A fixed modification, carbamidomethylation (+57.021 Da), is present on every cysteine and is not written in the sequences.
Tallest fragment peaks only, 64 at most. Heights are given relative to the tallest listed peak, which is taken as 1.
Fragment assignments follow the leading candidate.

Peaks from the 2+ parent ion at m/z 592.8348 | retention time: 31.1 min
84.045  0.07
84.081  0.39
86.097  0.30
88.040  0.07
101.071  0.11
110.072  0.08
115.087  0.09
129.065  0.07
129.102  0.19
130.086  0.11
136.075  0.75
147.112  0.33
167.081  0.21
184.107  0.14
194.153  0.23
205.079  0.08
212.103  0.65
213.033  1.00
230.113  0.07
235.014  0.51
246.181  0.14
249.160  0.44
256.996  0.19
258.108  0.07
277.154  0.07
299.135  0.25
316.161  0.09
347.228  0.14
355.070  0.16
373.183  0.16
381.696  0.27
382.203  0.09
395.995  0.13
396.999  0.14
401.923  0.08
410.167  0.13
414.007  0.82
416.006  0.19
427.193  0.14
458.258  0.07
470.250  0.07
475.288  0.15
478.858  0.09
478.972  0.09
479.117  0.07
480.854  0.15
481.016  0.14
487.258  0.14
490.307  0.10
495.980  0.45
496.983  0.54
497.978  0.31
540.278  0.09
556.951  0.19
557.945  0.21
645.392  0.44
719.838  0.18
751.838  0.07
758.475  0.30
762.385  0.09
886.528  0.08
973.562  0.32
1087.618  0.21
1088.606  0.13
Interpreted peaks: 147.112 = y1 +K; 246.181 = y2 +V; 347.228 = y3 +T; 475.288 = y4 +Q; 645.392 = y6 +GI; 758.475 = y7 +L; 886.528 = y8 +Q; 973.562 = y9 +S; 1087.618 = y10 +N; 212.103 = b2 +PN; 299.135 = b3 +S; 427.193 = b4 +Q; 540.278 = b5 +L; 129.102 = y1-H2O; 130.086 = y1-NH3; 458.258 = y4-NH3; 410.167 = b4-NH3; 184.107 = a2; 84.045 = immonium Q-NH3; 84.081 = immonium K-NH3; 86.097 = immonium L/I; 101.071 = immonium Q
Peptide: PNSQLGIQTVK
Probability correct: 0.99
Also possible: none found
Chemical formula: C51H89N15O17
Matched intensity: 34%
Backbone bonds with an ion: 9 of 10
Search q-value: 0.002
Protein: Complement factor I (Cfi, Q61129)
Residues whose order the peaks leave open: G6-I7

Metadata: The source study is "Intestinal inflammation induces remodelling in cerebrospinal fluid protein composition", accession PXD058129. The sample comes from Mus musculus. Sample details: material: cerebrospinal fluid; extract: ENRICH-iST bead enrichment. Protein digestion was performed with trypsin. Instrument of acquisition: Q Exactive.